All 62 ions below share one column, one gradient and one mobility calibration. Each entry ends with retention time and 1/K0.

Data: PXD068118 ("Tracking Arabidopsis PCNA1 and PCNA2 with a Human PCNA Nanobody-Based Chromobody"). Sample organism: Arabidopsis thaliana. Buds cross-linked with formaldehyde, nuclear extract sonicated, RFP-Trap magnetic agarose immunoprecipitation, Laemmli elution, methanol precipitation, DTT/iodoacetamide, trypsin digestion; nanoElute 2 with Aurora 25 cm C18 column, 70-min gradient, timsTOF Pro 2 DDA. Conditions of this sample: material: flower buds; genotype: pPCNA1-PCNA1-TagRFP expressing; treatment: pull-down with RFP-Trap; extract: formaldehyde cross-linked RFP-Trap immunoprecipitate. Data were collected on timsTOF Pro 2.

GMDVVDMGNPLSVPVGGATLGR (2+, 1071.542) RT 69.4 min; 1/K0 = 1.193
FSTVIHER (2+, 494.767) RT 16.7 min; 1/K0 = 0.843
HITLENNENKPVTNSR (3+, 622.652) RT 13.2 min; 1/K0 = 0.863
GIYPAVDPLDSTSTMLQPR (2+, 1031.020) RT 66.8 min; 1/K0 = 1.192
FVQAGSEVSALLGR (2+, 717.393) RT 57.2 min; 1/K0 = 0.972
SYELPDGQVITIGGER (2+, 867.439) RT 56.0 min; 1/K0 = 1.052
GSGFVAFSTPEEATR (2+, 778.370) RT 43.6 min; 1/K0 = 0.997
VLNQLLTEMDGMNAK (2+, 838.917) RT 62.9 min; 1/K0 = 1.074
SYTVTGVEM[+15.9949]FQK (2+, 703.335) RT 32.2 min; 1/K0 = 0.964
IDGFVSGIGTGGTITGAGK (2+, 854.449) RT 48.4 min; 1/K0 = 1.064
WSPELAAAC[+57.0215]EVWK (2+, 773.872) RT 60.7 min; 1/K0 = 1.004
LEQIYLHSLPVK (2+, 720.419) RT 46.0 min; 1/K0 = 1.010
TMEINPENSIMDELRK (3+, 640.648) RT 57.7 min; 1/K0 = 0.876
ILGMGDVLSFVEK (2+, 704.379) RT 75.9 min; 1/K0 = 0.981
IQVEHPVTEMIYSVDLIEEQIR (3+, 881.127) RT 76.7 min; 1/K0 = 0.995
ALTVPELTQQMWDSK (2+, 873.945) RT 66.8 min; 1/K0 = 1.089
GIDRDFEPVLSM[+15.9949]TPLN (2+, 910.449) RT 60.7 min; 1/K0 = 1.078
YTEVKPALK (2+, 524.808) RT 15.4 min; 1/K0 = 0.880
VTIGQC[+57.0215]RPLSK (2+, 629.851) RT 16.9 min; 1/K0 = 0.931
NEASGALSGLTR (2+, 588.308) RT 27.0 min; 1/K0 = 0.874
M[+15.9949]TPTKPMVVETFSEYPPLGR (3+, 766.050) RT 56.7 min; 1/K0 = 0.925
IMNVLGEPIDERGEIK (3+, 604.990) RT 47.6 min; 1/K0 = 0.864
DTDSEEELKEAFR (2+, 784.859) RT 32.6 min; 1/K0 = 1.022
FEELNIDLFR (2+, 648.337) RT 69.9 min; 1/K0 = 0.929
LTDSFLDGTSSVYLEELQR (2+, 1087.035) RT 69.3 min; 1/K0 = 1.203
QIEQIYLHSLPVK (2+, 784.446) RT 48.0 min; 1/K0 = 1.050
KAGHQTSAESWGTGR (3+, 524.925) RT 12.0 min; 1/K0 = 0.780
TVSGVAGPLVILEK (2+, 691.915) RT 65.6 min; 1/K0 = 0.981
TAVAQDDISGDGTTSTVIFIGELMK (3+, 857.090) RT 76.5 min; 1/K0 = 1.039
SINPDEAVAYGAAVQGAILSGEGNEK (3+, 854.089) RT 67.6 min; 1/K0 = 0.961
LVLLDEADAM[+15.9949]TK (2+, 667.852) RT 42.5 min; 1/K0 = 0.942
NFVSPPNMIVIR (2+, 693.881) RT 61.8 min; 1/K0 = 0.955
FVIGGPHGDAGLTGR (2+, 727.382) RT 32.5 min; 1/K0 = 0.987
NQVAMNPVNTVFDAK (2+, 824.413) RT 52.2 min; 1/K0 = 1.046
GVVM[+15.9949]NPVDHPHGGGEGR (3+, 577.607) RT 12.8 min; 1/K0 = 0.828
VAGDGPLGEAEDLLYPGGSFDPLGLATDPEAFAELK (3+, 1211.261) RT 80.1 min; 1/K0 = 1.135
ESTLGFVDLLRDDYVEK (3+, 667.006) RT 70.3 min; 1/K0 = 0.838
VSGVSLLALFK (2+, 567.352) RT 76.0 min; 1/K0 = 0.919
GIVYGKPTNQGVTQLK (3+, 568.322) RT 23.8 min; 1/K0 = 0.798
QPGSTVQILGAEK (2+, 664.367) RT 30.4 min; 1/K0 = 0.930
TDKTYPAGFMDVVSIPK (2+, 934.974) RT 61.7 min; 1/K0 = 1.093
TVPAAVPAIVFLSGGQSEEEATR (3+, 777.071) RT 72.7 min; 1/K0 = 0.929
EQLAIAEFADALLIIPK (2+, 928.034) RT 80.9 min; 1/K0 = 1.164
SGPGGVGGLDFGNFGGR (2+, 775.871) RT 54.8 min; 1/K0 = 1.006
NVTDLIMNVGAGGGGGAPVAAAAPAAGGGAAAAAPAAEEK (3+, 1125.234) RT 63.3 min; 1/K0 = 1.078
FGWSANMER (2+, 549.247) RT 34.6 min; 1/K0 = 0.849
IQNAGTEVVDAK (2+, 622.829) RT 16.1 min; 1/K0 = 0.927
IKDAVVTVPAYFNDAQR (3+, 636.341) RT 47.2 min; 1/K0 = 0.827
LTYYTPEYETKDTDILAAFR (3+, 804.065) RT 66.5 min; 1/K0 = 0.938
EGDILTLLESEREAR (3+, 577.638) RT 63.0 min; 1/K0 = 0.853
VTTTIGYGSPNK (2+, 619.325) RT 18.1 min; 1/K0 = 0.912
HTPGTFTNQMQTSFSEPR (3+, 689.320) RT 33.1 min; 1/K0 = 0.890
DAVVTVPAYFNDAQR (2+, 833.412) RT 51.5 min; 1/K0 = 1.049
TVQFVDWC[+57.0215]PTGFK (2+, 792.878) RT 63.7 min; 1/K0 = 1.010
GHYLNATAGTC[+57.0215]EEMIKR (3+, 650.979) RT 21.6 min; 1/K0 = 0.903
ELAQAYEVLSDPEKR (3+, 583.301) RT 40.7 min; 1/K0 = 0.876
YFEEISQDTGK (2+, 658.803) RT 24.5 min; 1/K0 = 0.931
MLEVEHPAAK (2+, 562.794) RT 16.2 min; 1/K0 = 0.882
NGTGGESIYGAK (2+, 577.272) RT 15.7 min; 1/K0 = 0.861
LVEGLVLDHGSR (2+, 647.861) RT 32.4 min; 1/K0 = 0.996
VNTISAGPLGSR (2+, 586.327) RT 26.7 min; 1/K0 = 0.880
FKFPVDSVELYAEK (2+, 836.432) RT 59.3 min; 1/K0 = 1.090